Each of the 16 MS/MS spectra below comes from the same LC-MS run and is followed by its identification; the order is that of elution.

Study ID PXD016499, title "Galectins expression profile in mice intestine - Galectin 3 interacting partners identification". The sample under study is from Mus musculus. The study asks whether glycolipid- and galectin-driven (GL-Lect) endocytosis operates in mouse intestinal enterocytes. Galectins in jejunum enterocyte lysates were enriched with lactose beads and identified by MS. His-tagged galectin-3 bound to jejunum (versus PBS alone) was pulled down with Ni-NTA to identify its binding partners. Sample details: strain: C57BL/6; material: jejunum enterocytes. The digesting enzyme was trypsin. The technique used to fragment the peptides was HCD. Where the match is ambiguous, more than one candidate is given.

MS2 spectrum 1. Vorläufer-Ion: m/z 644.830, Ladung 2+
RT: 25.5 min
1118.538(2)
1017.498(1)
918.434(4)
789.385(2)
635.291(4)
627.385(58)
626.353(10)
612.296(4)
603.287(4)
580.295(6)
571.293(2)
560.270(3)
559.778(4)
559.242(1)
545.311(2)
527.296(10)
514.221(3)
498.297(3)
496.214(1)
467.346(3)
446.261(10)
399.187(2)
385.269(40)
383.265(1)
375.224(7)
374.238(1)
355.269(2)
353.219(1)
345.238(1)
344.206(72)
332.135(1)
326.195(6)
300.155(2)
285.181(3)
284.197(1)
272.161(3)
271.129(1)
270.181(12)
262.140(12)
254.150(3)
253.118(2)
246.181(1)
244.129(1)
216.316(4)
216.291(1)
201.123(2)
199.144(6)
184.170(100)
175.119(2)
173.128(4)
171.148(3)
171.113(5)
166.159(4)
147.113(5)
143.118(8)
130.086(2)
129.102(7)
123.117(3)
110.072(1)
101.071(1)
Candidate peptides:
1) AVTVEFKHDDK [highly likely, 90%]
PTMs: none
Monoisotopic mass: 1287.6459 Da
Bonds covered: 7 of 10
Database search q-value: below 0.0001
Source protein: SEC24 homolog D, COPII coat complex component (Sec24d, Q6NXL1)
Organism: Mus musculus
Observed mass: 1287.645 Da
Peaks accounted for: 147.11 y1, 262.14 y2, 514.22 y4, 789.39 y6, 918.43 y7, 1017.50 y8, 1118.54 y9, 559.78 y9++, 171.11 b2, 272.16 b3, 129.10 y1-H2O, 130.09 y1-NH3, 244.13 y2-H2O, 496.21 y4-H2O, 254.15 b3-H2O, 353.22 b4-H2O, 143.12 a2, 110.07 imm H

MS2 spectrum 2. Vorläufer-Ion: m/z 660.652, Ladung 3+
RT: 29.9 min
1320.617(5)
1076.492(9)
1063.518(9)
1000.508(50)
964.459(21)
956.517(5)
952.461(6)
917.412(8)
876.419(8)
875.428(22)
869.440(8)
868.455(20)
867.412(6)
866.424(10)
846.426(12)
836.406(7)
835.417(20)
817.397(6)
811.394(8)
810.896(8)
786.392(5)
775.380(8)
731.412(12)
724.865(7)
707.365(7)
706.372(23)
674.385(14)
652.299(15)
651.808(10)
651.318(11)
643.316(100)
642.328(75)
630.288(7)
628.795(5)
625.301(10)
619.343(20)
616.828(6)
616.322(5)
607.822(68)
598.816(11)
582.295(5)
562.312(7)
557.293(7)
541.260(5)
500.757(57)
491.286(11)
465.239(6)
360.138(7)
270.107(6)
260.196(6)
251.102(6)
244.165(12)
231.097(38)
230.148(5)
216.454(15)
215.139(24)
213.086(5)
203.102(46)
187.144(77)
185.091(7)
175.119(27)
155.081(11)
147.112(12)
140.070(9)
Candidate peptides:
1) TEEATKEQVEESGAGSSLK [almost certain, 99%]
PTMs: none
Monoisotopic mass: 1978.9331 Da
Bonds covered: 14 of 18
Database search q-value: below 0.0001
Source protein: Golgb1 protein (Golgb1, B2RWW2)
Organism: Mus musculus
Observed mass: 1978.934 Da
Peaks accounted for: 147.11 y1, 260.20 y2, 491.29 y5, 562.31 y6, 619.34 y7, 706.37 y8, 835.42 y9, 964.46 y10, 1063.52 y11, 1320.62 y13, 724.87 y14++, 775.38 y15++, 810.90 y16++, 875.43 y17++, 231.10 b2, 360.14 b3, 917.41 b8, 817.40 y9-H2O, 651.81 y13-H2O++, 652.30 y13-NH3++, 866.42 y17-H2O++, 213.09 b2-H2O, 628.80 b11-H2O++, 203.10 a2, 811.39 y16++ isotope

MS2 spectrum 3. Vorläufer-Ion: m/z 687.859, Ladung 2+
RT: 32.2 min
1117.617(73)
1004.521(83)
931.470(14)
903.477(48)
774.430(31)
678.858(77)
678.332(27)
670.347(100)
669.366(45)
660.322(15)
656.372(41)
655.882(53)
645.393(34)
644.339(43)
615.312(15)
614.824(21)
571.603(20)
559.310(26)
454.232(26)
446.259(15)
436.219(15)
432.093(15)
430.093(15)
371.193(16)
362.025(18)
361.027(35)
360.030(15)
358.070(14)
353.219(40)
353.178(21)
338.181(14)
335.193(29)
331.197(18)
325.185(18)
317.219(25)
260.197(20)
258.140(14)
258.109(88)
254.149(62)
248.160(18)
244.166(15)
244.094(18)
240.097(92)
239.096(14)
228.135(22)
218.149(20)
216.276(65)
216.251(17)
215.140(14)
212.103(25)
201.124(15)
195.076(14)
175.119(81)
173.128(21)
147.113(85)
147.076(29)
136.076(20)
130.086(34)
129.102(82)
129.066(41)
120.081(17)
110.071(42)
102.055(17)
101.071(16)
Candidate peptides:
1) EQLTEEAKEGIK [almost certain, 99%]
PTMs: none
Monoisotopic mass: 1373.7038 Da
Bonds covered: 9 of 11
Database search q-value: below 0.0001
Source protein: DnaJ homolog subfamily B member 11 (Dnajb11, Q99KV1)
Organism: Mus musculus
Observed mass: 1373.703 Da
Peaks accounted for: 147.11 y1, 260.20 y2, 317.22 y3, 446.26 y4, 645.39 y6, 774.43 y7, 903.48 y8, 1004.52 y9, 1117.62 y10, 559.31 y10++, 258.11 b2, 371.19 b3, 129.10 y1-H2O, 130.09 y1-NH3, 614.82 y11-NH3++, 240.10 b2-H2O, 353.18 b3-H2O, 454.23 b4-H2O, 102.06 a1, 678.86 precursor-H2O++, 101.07 imm Q

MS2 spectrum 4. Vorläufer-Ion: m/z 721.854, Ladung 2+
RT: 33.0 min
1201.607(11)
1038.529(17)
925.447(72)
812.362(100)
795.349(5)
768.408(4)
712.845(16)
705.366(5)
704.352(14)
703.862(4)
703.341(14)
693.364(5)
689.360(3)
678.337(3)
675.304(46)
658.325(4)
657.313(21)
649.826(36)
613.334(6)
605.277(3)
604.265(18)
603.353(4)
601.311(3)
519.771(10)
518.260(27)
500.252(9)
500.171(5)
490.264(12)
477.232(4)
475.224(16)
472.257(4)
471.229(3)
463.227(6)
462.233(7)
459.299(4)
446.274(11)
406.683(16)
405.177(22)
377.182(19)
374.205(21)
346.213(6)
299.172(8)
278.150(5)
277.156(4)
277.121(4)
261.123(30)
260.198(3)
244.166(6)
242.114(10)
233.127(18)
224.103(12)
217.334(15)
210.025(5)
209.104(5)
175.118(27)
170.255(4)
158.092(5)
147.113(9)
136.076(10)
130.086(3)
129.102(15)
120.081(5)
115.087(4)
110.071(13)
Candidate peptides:
1) GSPYIIHAEGNER [almost certain, 99%]
PTMs: none
Monoisotopic mass: 1441.6950 Da
Bonds covered: 9 of 12
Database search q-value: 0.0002
Source protein: Malonate--CoA ligase ACSF3, mitochondrial (Acsf3, Q3URE1)
Organism: Mus musculus
Observed mass: 1441.693 Da
Peaks accounted for: 175.12 y1, 475.22 y4, 604.27 y5, 675.30 y6, 812.36 y7, 406.68 y7++, 925.45 y8, 463.23 y8++, 1038.53 y9, 519.77 y9++, 649.83 y11++, 242.11 b3, 405.18 b4, 518.26 b5, 768.41 b7, 158.09 y1-NH3, 224.10 b3-H2O, 500.25 b5-H2O, 613.33 b6-H2O, 377.18 a4, 490.26 a5, 712.85 precursor-H2O++, 209.10 internal HA, 233.13 internal PY-CO, 261.12 internal PY, 277.16 internal YI, 374.21 internal PYI, 110.07 imm H, 136.08 imm Y

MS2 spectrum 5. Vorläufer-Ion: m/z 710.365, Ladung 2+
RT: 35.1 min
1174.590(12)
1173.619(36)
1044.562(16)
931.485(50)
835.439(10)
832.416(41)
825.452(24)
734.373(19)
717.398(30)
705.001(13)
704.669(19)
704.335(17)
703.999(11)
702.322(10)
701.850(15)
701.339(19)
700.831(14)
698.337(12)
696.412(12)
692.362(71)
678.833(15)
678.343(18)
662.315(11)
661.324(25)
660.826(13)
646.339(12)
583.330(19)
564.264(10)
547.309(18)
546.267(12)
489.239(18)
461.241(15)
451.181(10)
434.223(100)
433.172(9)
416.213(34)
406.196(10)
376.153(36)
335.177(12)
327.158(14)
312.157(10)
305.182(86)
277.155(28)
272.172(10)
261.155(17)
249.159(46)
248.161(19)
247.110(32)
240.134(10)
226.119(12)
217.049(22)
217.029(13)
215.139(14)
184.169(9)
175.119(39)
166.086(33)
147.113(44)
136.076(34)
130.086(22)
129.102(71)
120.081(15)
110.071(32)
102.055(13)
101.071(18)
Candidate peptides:
1) VM[Oxidation]EIVDADEKVR [almost certain, 99%]
PTMs: oxidation on M2
Monoisotopic mass: 1418.7075 Da
Bonds covered: 7 of 11
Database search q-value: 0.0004
Observed mass: 1418.715 Da
Peaks accounted for: 175.12 y1, 717.40 y6, 832.42 y7, 931.49 y8, 1044.56 y9, 1173.62 y10, 660.83 y11++, 247.11 b2, 376.15 b3, 489.24 b4, 312.16 b3-CH4SO, 461.24 a4, 701.85 precursor-NH3++, 102.06 imm E

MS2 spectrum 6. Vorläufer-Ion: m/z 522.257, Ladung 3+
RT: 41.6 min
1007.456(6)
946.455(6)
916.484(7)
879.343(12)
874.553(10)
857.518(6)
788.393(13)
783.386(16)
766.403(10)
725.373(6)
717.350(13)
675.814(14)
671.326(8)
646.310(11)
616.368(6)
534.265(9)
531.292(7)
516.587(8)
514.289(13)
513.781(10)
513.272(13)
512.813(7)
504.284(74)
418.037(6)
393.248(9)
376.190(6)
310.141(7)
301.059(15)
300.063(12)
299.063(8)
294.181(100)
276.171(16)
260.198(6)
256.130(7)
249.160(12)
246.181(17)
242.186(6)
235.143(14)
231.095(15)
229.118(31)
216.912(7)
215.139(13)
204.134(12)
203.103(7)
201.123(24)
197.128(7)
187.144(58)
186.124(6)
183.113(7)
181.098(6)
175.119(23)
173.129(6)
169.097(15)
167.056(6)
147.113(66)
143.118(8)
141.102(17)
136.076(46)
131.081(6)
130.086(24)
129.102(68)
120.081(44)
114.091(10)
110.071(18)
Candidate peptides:
1) TLTELKDDMNAEGK [highly likely, 90%]
PTMs: none
Monoisotopic mass: 1563.7450 Da
Bonds covered: 4 of 13
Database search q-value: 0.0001
Source protein: E3 ubiquitin-protein ligase TRIM31 (Trim31, Q8R0K2)
Organism: Mus musculus
Observed mass: 1563.749 Da
Peaks accounted for: 147.11 y1, 204.13 y2, 879.34 y8, 675.81 y12++, 215.14 b2, 129.10 y1-H2O, 130.09 y1-NH3, 186.12 y2-H2O, 197.13 b2-H2O, 187.14 a2

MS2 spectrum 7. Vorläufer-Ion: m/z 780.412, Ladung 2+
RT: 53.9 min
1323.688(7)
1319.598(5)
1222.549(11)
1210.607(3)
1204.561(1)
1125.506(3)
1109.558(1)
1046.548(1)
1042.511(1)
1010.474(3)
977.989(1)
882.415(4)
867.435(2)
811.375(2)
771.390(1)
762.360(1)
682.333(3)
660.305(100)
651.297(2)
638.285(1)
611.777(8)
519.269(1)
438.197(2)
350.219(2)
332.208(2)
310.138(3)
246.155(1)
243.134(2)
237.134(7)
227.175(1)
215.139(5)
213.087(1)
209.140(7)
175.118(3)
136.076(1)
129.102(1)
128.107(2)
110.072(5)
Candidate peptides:
1) HVITELFTTQSGAR [highly likely, 90%]
PTMs: none
Monoisotopic mass: 1558.8104 Da
Bonds covered: 6 of 13
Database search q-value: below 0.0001
Source protein: Integrin alpha-X (Itgax, Q9QXH4)
Organism: Mus musculus
Observed mass: 1558.809 Da
Peaks accounted for: 175.12 y1, 246.16 y2, 867.44 y8, 1109.56 y10, 1210.61 y11, 1323.69 y12, 237.13 b2, 350.22 b3, 332.21 b3-H2O, 209.14 a2, 110.07 imm H
Likely co-fragmented peptide: ELPPDQAEYC[Carbamidomethyl]IAR/2 at m/z 781.37, with 243.13 b2, 519.27 y4, 682.33 y5, 811.38 y6, 882.42 y7, 1010.47 y8, 1125.51 y9, 1222.55 y10, 1319.60 y11

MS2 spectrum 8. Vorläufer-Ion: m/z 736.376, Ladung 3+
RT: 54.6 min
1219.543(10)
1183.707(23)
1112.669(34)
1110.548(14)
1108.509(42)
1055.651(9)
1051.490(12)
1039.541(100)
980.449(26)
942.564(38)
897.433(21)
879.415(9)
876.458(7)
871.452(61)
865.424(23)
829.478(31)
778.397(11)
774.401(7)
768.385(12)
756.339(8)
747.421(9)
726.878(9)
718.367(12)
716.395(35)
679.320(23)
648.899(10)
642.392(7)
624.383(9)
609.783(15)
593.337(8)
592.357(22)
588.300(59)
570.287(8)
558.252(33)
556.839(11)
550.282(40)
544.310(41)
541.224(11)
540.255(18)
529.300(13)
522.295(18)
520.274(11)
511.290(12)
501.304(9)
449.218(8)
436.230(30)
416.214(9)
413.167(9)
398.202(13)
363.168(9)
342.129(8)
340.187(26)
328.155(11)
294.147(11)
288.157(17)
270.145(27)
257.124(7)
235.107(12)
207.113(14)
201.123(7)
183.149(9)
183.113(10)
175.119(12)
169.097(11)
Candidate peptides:
1) QTEAQPLEVTAPAPTEPQATK [highly likely, 90%]
PTMs: none
Monoisotopic mass: 2206.1117 Da
Bonds covered: 7 of 20
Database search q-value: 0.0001
Source protein: AP-1 complex subunit gamma-like 2 (Ap1g2, O88512)
Organism: Mus musculus
Observed mass: 2206.106 Da
Peaks accounted for: 544.31 y5, 774.40 y7, 871.45 y8, 436.23 y8++, 1039.54 y10, 520.27 y10++, 558.25 b5, 768.39 b7, 897.43 b8, 342.13 b3-NH3, 413.17 b4-NH3, 541.22 b5-NH3, 879.42 b8-H2O, 270.15 internal TAP, 340.19 internal PLE, 398.20 internal PQAT
Likely co-fragmented peptide: YAQGADSVEPMFR/2 at m/z 735.84, with 175.12 y1, 235.11 b2, 363.17 b3, 550.28 y4, 679.32 y5, 778.40 y6, 865.42 y7, 980.45 y8, 1051.49 y9, 1108.51 y10

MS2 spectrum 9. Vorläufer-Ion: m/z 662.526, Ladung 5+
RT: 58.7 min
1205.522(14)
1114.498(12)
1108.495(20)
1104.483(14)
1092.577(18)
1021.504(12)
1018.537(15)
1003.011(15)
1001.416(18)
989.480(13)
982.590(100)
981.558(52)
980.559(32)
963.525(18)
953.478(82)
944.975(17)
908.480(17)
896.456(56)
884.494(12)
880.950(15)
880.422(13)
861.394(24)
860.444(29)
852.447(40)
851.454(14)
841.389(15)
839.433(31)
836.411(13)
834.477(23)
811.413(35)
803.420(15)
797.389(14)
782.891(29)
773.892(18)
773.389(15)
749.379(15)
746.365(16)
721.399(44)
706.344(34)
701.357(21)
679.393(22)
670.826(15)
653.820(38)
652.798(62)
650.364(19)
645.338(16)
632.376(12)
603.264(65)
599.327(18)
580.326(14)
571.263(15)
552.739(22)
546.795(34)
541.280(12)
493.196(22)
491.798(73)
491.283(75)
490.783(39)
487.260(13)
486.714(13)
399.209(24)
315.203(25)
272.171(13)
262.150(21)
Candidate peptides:
1) GEGELVRPLSPHEYINNVVTDQDM[Oxidation]SLHSR [highly likely, 90%]
PTMs: oxidation on M24
Monoisotopic mass: 3307.5892 Da
Bonds covered: 13 of 28
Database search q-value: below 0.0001
Source protein: Myosin XVB (Myo15b, I7HPW8)
Organism: Mus musculus
Observed mass: 3307.594 Da
Peaks accounted for: 262.15 y2, 399.21 y3, 599.33 y5, 746.37 y6, 861.39 y7, 1104.48 y9, 552.74 y9++, 1205.52 y10, 603.26 y10++, 652.80 y11++, 701.36 b13++, 782.89 b14++, 839.43 b15++, 896.46 b16++, 953.48 b17++, 1003.01 b18++, 797.39 y7-CH4SO, 486.71 y8-NH3++, 571.26 y10-CH4SO++, 773.89 b14-H2O++

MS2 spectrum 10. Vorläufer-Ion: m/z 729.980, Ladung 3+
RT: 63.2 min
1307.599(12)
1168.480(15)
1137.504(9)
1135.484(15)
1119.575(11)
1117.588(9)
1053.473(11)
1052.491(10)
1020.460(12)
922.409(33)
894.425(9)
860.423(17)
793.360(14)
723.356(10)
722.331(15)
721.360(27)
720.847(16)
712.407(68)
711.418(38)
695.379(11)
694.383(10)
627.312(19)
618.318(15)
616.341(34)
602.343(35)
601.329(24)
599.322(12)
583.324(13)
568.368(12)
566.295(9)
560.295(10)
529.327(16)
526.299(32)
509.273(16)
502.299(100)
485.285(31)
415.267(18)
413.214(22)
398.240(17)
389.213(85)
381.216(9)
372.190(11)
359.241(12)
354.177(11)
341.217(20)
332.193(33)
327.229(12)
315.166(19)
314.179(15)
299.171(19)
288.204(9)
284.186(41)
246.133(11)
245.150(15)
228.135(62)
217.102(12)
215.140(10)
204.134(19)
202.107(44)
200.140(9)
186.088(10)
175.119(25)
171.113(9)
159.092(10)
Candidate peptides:
1) YRLEC[Carbamidomethyl]AEMDC[Carbamidomethyl]EEGWALR [almost certain, 99%]
PTMs: carbamidomethylation on C5 and carbamidomethylation on C10
Monoisotopic mass: 2186.9183 Da
Bonds covered: 10 of 16
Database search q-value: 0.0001
Source protein: Interferon induced protein with tetratricopeptide repeats 1B like 2 (Ifit1bl2, Q3U687)
Organism: Mus musculus
Observed mass: 2186.918 Da
Peaks accounted for: 175.12 y1, 288.20 y2, 359.24 y3, 602.34 y5, 860.42 y7, 1020.46 y8, 1135.48 y9, 722.33 b5, 793.36 b6, 922.41 b7, 1168.48 b9, 159.09 imm W

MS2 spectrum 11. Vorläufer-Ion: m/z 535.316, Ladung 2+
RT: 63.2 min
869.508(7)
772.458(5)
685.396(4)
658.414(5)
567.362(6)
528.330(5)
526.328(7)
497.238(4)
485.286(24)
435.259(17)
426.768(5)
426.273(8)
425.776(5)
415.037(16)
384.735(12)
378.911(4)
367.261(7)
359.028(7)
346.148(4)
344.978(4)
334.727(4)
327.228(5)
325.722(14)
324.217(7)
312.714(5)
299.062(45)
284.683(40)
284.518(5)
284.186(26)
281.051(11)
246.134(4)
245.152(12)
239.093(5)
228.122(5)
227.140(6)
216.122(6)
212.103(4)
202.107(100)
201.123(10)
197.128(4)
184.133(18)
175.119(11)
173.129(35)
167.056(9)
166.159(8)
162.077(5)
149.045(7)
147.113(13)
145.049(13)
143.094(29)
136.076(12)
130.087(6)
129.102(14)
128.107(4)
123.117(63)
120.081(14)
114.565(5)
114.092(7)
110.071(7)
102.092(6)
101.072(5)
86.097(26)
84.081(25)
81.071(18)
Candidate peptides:
1) TVPNGLDILK [highly likely, 90%]
PTMs: none
Monoisotopic mass: 1068.6179 Da
Bonds covered: 4 of 9
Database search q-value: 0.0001
Source protein: Glycogen debranching enzyme (Agl, F8VPN4)
Organism: Mus musculus
Observed mass: 1068.617 Da
Peaks accounted for: 147.11 y1, 658.41 y6, 772.46 y7, 869.51 y8, 435.26 y8++, 201.12 b2, 129.10 y1-H2O, 130.09 y1-NH3, 173.13 a2, 84.08 imm K-NH3, 86.10 imm L/I

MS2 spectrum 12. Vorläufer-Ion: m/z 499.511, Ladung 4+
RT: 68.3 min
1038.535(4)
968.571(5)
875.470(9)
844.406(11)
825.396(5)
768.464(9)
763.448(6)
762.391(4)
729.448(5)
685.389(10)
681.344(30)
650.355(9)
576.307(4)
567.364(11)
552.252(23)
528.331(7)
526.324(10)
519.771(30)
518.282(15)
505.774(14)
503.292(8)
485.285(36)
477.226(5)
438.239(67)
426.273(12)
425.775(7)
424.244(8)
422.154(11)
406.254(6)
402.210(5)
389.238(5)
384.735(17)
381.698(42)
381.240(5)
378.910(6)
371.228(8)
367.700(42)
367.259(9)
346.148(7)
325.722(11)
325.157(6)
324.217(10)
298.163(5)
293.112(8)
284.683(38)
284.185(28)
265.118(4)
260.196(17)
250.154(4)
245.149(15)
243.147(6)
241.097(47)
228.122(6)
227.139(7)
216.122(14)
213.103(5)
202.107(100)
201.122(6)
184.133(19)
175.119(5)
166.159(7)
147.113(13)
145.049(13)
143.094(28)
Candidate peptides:
1) REEHPLLYLYYEELK [almost certain, 99%]
PTMs: none
Monoisotopic mass: 1994.0149 Da
Bonds covered: 11 of 14
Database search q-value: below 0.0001
Source protein: Sulfotransferase 1B1 (Sult1b1, Q9QWG7)
Organism: Mus musculus
Observed mass: 1994.015 Da
Peaks accounted for: 147.11 y1, 260.20 y2, 389.24 y3, 518.28 y4, 681.34 y5, 844.41 y6, 552.25 b4, 325.16 b5++, 762.39 b6, 381.70 b6++, 875.47 b7, 438.24 b7++, 1038.54 b8, 519.77 b8++, 576.31 b9++, 371.23 y3-H2O, 422.15 internal YEE

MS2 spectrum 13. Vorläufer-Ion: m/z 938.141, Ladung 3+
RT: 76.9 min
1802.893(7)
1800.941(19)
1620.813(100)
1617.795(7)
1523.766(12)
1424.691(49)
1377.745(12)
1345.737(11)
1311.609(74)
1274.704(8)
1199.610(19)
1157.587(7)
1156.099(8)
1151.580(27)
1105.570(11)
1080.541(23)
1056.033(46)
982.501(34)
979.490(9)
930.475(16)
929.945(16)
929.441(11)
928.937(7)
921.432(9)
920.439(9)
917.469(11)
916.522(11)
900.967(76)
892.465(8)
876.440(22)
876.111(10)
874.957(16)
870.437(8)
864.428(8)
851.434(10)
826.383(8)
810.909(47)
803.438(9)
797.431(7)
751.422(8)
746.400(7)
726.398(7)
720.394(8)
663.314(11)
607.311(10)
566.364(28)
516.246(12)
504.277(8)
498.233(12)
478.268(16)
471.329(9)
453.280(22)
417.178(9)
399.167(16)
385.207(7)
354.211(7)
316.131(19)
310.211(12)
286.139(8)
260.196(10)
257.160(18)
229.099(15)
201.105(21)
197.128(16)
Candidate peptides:
1) SVPMSTVFYPSDGVATEKAVELAANTK [highly likely, 90%]
PTMs: none
Monoisotopic mass: 2811.4001 Da
Bonds covered: 13 of 26
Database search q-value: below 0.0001
Source protein: Transketolase (Tkt, P40142)
Organism: Mus musculus
Observed mass: 2811.401 Da
Peaks accounted for: 504.28 y5, 746.40 y7, 916.52 y9, 1274.70 y12, 1345.74 y13, 751.42 y15++, 1800.94 y18, 900.97 y18++, 982.50 y19++, 1056.03 y20++, 1105.57 y21++, 1156.10 y22++, 1199.61 y23++, 876.11 y25+++, 1311.61 b12, 892.47 y18-NH3++, 316.13 internal PMS, 385.21 internal ELAA, 417.18 internal PMST, 516.25 internal PMSTV, 663.31 internal PMSTVF, 876.44 y25+++ isotope
Likely co-fragmented peptide: AGKPVIC[Carbamidomethyl]ATQMLESMIK/2 at m/z 938.99, with 257.16 b3, 260.20 y2, 453.28 b5, 478.27 y4, 566.36 b6, 607.31 y5, 720.39 y6, 726.40 b7, 797.43 b8, 851.43 y7, 1080.54 y9, 1151.58 y10, 1157.59 b11, 1424.69 y12, 1523.77 y13, 1620.81 y14

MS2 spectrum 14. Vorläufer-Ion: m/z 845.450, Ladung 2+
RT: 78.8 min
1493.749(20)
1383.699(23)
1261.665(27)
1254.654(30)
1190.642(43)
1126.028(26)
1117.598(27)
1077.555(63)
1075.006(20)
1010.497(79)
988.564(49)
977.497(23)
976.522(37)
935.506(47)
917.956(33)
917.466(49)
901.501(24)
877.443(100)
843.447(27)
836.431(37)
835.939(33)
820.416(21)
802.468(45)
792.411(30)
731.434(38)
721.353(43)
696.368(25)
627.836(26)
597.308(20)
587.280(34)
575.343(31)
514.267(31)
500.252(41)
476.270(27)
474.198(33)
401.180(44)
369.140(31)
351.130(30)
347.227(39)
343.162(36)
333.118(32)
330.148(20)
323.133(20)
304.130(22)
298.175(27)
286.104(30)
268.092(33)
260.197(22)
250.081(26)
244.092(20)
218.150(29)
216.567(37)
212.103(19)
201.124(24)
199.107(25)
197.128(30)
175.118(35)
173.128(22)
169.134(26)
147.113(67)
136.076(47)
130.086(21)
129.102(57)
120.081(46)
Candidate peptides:
1) VPTMALTVGVGTVMDAK [almost certain, 99%]
PTMs: none
Monoisotopic mass: 1688.8841 Da
Bonds covered: 9 of 16
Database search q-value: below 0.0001
Source protein: Glucosamine-6-phosphate deaminase 1 (Gnpda1, O88958)
Organism: Mus musculus
Observed mass: 1688.885 Da
Peaks accounted for: 147.11 y1, 218.15 y2, 721.35 y7, 820.42 y8, 877.44 y9, 1077.56 y11, 1190.64 y12, 197.13 b2, 298.18 b3, 500.25 b5, 129.10 y1-H2O, 130.09 y1-NH3, 201.12 y2-NH3, 696.37 b7-H2O, 169.13 a2, 304.13 internal TMA, 330.15 internal PTM, 514.27 internal PTMAL

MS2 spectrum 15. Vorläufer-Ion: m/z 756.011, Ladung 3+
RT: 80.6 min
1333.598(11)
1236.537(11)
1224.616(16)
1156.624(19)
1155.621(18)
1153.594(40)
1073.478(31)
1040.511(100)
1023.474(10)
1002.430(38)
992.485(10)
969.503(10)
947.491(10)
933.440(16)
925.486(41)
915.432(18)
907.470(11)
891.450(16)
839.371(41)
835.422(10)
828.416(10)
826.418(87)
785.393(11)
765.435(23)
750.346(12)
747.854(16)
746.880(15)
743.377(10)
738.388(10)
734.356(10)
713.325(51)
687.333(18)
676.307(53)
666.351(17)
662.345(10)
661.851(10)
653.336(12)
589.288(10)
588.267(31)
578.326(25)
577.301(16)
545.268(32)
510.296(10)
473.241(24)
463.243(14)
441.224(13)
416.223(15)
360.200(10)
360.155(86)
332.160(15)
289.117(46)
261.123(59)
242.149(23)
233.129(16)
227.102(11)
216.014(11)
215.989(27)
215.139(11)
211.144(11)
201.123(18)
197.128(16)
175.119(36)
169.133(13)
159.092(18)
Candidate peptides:
1) YTLQYTYPYAYYMESGPR [almost certain, 99%]
PTMs: none
Monoisotopic mass: 2265.0089 Da
Bonds covered: 9 of 17
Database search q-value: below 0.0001
Source protein: E3 ubiquitin-protein ligase ARIH2 (Arih2, Q9Z1K6)
Organism: Mus musculus
Observed mass: 2265.011 Da
Peaks accounted for: 175.12 y1, 416.22 y4, 545.27 y5, 676.31 y6, 839.37 y7, 1002.43 y8, 1073.48 y9, 1236.54 y10, 1333.60 y11, 933.44 b7, 915.43 b7-H2O, 750.35 precursor-NH3+++, 332.16 internal PYA

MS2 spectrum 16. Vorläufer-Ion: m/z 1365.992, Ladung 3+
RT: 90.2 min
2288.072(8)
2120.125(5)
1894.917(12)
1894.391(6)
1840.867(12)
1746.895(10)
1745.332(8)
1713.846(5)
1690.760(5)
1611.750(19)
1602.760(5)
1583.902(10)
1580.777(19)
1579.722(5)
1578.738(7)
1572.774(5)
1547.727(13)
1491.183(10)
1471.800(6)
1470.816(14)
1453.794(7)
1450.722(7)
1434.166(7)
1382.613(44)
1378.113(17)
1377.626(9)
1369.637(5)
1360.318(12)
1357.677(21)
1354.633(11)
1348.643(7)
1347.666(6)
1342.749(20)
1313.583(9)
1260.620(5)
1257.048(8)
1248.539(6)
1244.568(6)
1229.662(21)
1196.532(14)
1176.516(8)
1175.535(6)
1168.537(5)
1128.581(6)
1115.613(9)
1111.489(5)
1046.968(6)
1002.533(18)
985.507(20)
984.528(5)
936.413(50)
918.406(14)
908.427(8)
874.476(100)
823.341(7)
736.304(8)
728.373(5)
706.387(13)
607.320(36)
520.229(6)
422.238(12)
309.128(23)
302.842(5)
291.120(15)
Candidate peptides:
1) HGNPNSESLPYWPVFDHDEQYLQLNIQPAVGQFQK [almost certain, 99%]
PTMs: none
Monoisotopic mass: 4094.9551 Da
Bonds covered: 22 of 34
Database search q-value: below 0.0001
Source protein: Carboxylic ester hydrolase (Ces2g, E9PV38)
Organism: Mus musculus
Observed mass: 4094.954 Da
Peaks accounted for: 422.24 y3, 607.32 y5, 706.39 y6, 874.48 y8, 1002.53 y9, 1115.61 y10, 1229.66 y11, 1342.75 y12, 1470.82 y13, 1583.90 y14, 1128.58 y19++, 1357.68 y23++, 1450.72 y24++, 1580.78 y26++, 1894.39 y32++, 309.13 b3, 520.23 b5, 736.30 b7, 823.34 b8, 936.41 b9, 1196.53 b11, 1382.61 b12, 1578.74 b14, 1046.97 b18++, 1111.49 b19++, 1175.54 b20++, 1257.05 b21++, 1313.58 b22++, 1377.63 b23++, 1434.17 b24++, 1491.18 b25++, 1547.73 b26++, 1611.75 b27++, 1745.33 b30++, 985.51 y9-NH3, 1453.79 y13-NH3, 291.12 b3-H2O, 918.41 b9-H2O, 1248.54 b21-NH3++, 1602.76 b27-H2O++, 908.43 a9, 1168.54 a11, 1360.32 precursor-NH3+++